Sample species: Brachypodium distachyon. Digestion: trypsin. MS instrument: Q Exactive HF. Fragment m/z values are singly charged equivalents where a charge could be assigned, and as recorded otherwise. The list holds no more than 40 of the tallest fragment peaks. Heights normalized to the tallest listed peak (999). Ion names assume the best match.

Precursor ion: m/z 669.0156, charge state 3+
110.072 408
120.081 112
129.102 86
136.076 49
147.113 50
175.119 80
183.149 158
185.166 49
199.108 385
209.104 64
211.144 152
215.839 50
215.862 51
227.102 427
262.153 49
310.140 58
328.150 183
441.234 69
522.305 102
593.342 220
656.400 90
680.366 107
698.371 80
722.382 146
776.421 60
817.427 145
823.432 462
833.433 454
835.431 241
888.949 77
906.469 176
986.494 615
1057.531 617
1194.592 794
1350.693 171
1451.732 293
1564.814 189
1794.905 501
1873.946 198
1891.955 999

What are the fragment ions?
110.072 -> immonium H | 120.081 -> immonium F | 136.076 -> immonium Y | 175.119 -> y1 | 183.149 -> a2 | 199.108 -> int. PE-CO | 209.104 -> int. HA | 211.144 -> b2 | 227.102 -> int. PE | 262.153 -> y2 | 310.140 -> int. PET-H2O | 328.150 -> int. PET | 441.234 -> b4 | 522.305 -> y4 | 593.342 -> y5 | 722.382 -> y6 | 823.432 -> y7 | 833.433 -> y15++ | 888.949 -> y16-H2O++ | 986.494 -> y8 | 1057.531 -> y9 | 1194.592 -> y10 | 1350.693 -> y12 | 1451.732 -> y13 | 1564.814 -> y14 | 1794.905 -> y16 | 1873.946 -> y17-H2O | 1891.955 -> y17

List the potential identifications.
IPETLTGVHAYTEALFSR (99%)

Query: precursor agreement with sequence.
m/z (calc) = 669.0178; error = -3.3 ppm.

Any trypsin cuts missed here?
No.

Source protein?
Dehydroascorbate reductase (LOC100823882, I1HMD7), residues 173 to 190.